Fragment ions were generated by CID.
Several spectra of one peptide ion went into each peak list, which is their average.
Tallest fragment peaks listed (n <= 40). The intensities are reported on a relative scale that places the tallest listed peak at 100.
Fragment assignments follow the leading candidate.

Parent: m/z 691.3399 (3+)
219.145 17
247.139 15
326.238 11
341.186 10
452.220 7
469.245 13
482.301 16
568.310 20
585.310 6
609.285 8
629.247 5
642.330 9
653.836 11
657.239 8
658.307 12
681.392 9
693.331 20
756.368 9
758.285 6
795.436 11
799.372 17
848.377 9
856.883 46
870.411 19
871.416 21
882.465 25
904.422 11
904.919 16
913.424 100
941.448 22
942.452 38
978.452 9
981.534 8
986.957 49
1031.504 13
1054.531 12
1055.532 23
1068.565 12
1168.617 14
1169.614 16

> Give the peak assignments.
341.186 y3, 469.245 y4, 568.310 y5, 681.392 y6, 795.436 y7, 882.465 y8, 981.534 y9, 1068.565 y10, 1169.614 y11, 585.310 y11(2+), 653.836 y12(2+), 799.372 y14(2+), 856.883 y15(2+), 913.424 y16(2+), 609.285 y16(3+), 986.957 y17(2+), 658.307 y17(3+), 247.139 b2, 452.220 y4-17, 848.377 y15-17(2+), 904.422 y16-18(2+), 904.919 y16-17(2+), 978.452 y17-17(2+), 219.145 a2

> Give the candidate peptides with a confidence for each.
VFLDC(cam)MHTSVSNLVQHGK 99%